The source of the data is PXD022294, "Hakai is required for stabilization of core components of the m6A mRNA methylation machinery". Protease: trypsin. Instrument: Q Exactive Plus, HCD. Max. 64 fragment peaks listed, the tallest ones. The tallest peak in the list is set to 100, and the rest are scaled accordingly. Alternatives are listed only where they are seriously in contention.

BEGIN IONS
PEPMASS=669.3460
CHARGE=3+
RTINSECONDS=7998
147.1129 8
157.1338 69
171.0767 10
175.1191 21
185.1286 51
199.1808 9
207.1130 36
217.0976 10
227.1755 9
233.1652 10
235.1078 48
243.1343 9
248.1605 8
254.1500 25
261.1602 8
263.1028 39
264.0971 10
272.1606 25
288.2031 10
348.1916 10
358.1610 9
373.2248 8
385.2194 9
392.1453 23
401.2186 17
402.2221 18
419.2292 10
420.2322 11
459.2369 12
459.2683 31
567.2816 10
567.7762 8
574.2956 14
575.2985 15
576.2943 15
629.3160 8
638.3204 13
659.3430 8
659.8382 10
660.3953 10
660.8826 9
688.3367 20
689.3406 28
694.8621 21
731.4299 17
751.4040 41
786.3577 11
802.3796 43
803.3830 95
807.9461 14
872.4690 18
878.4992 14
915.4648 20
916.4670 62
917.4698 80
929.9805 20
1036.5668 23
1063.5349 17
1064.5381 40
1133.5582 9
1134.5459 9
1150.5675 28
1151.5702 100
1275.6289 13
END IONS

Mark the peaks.
- 147.1129: y1
- 235.1078: a2
- 248.1605: y2
- 263.1028: b2
- 385.2194: y3
- 392.1453: b3
- 629.3160: y10-H2O++
- 638.3204: y10++
- 694.8621: y11++
- 751.4040: y12++
- 807.9461: y13++
- 872.4690: y14++
- 929.9805: y15++
- 1275.6289: y10

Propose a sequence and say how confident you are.
FDEILIENEYLNKHTK [0.99]